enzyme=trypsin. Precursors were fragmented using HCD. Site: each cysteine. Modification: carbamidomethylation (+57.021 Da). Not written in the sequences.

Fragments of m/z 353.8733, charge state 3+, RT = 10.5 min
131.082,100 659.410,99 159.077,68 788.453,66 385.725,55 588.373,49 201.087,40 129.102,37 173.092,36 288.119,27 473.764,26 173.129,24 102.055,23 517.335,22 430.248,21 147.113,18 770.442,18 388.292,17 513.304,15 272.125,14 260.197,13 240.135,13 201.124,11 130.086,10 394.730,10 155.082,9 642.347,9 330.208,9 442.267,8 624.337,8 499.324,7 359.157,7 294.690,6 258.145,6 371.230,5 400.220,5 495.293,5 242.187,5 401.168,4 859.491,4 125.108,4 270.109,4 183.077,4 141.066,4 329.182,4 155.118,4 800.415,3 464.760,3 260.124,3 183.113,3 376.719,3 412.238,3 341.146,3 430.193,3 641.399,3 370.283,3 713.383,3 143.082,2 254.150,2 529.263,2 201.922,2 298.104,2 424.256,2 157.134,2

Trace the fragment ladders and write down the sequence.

Neutral mass 1058.598 Da (precursor m/z 353.8733, 3+).

y series, read from the C-terminus, starting from water plus a proton (19.018):
y1 147.113: +128.095 = K
y2 260.197: +113.084 = L/I
y3 388.292: +128.095 = K
y4 517.335: +129.043 = E
y5 588.373: +71.038 = A
y6 659.410: +71.037 = A
y7 788.453: +129.043 = E
y8 859.491: +71.038 = A
Gap between the last y ion and the whole peptide (MH+): 200.11 = a gap consistent with L/I + S, or T + V

b ladder as read from the N-terminus, with a proton (1.007) as the base:
b2 201.124: +200.117 = a gap consistent with L/I + S, or T + V
b(n) 800.415: +599.291 = an open gap
Between the last b ion and the whole peptide (MH+ - H2O): 241.18 = a gap consistent with K + L/I

These singly charged ions give only part of the sequence: [200.117]AEAAEKLK. Mass does not tell L from I, so L stands for either.

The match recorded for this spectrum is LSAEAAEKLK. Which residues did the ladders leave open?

200.117 Da is LS, whose residues add up to 200.116.
Calculated mass 1058.597 Da; observed 1058.598 Da.

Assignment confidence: near certain
Marked peaks: 102.055 = imm(E), 129.102 = y1-H2O, 130.086 = y1-NH3, 131.082 = internal SA-CO, 141.066 = internal SA-H2O, 143.082 = internal AA, 147.113 = y1, 159.077 = internal SA, 173.092 = internal AE-CO, 173.129 = a2, 183.077 = internal AE-H2O, 183.113 = b2-H2O, 201.087 = internal AE, 201.124 = b2, 240.135 = internal EK-H2O, 242.187 = y2-H2O, 254.150 = b3-H2O, 258.145 = internal EK, 260.197 = y2, 270.109 = internal SAE-H2O, 272.125 = internal AEA, 288.119 = internal SAE, 294.690 = y5²⁺, 329.182 = internal AEK, 330.208 = y6²⁺, 359.157 = internal SAEA, 370.283 = y3-H2O, 371.230 = internal EKL, 385.725 = y7-H2O²⁺, 388.292 = y3, 394.730 = y7²⁺, 400.220 = internal AAEK, 401.168 = internal EAAE, 430.248 = y8²⁺, 442.267 = internal AEKL, 464.760 = y9-H2O²⁺, 473.764 = y9²⁺, 499.324 = y4-H2O, 517.335 = y4, 588.373 = y5, 641.399 = y6-H2O, 659.410 = y6, 770.442 = y7-H2O, 788.453 = y7, 800.415 = b8, 859.491 = y8